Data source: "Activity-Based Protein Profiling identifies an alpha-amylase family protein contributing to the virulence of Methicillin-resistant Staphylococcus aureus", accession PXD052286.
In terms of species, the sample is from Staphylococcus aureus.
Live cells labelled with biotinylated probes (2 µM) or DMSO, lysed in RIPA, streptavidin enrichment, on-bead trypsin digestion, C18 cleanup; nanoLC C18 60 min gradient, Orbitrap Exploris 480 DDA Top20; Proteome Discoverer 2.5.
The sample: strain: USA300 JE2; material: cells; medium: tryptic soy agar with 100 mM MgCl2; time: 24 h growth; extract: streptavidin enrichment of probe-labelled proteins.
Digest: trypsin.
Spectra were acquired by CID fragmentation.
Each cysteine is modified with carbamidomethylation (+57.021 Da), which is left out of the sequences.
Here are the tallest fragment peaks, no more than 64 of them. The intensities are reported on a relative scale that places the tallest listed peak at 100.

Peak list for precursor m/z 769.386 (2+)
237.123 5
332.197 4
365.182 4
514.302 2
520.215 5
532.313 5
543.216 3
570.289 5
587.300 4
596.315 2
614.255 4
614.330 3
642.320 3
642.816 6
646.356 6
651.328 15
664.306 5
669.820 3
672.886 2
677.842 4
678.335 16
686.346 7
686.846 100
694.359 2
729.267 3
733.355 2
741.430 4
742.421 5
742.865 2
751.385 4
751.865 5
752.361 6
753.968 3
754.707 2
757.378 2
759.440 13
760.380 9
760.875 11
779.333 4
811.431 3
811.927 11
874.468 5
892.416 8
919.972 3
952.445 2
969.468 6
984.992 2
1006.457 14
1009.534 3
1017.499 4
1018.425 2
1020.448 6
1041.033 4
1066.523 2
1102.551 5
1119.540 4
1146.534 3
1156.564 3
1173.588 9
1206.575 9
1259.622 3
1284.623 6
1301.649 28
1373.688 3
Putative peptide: FLASLNLDNNAQAF
Certainty: 0.99
Other contenders: none
Mods: none | Chemical formula: C69H104N18O22 | Cleavages seen: 9 of 13 | Source protein: Putative dipeptidase SAV1751 (SAV1751, Q7A2R1) | Protein positions: 286-299 | Organism: Staphylococcus aureus
Assignments: 237.123 (y2 +AF), 365.182 (y3 +Q), 664.306 (y6 +NNA), 779.333 (y7 +D), 892.416 (y8 +L), 1006.457 (y9 +N), 1119.540 (y10 +L), 1206.575 (y11 +S), 332.197 (b3 +FLA), 532.313 (b5 +SL), 646.356 (b6 +N), 759.440 (b7 +L), 874.468 (b8 +D), 1102.551 (b10 +NN), 1173.588 (b11 +A), 1301.649 (b12 +Q), 514.302 (b5-H2O), 741.430 (b7-H2O), 742.421 (b7-NH3), 1156.564 (b11-NH3), 1284.623 (b12-NH3), 760.380 (prec-H2O 2+), 760.875 (prec-NH3 2+)